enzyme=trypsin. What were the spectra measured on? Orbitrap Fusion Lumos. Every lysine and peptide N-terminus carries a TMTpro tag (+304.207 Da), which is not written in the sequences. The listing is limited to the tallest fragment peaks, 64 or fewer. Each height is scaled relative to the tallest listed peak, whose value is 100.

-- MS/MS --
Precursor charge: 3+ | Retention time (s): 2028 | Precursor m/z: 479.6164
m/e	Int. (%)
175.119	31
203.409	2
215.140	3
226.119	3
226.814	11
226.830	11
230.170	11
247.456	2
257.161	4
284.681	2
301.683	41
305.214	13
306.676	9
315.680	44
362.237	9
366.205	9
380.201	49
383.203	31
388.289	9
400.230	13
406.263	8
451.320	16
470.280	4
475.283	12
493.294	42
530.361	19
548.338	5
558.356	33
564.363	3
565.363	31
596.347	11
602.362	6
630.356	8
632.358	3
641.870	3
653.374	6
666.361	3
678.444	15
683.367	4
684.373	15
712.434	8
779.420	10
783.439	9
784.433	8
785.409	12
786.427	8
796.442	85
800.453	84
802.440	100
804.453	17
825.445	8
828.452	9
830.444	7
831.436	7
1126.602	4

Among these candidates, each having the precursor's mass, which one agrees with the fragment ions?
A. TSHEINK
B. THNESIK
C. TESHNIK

Candidate A, TSHEINK. How many b and y ions does each candidate match? 8 for A, 2 for B and 4 for C.

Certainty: near certain, 98%
Fragment assignments: 305.214: cleaved tag, 306.676: b3-H2O²⁺, 315.680: b3²⁺, 380.201: b4²⁺, 406.263: b1, 451.320: y1, 475.283: b2-H2O, 493.294: b2, 548.338: y2-NH3, 565.363: y2, 602.362: a3, 630.356: b3, 678.444: y3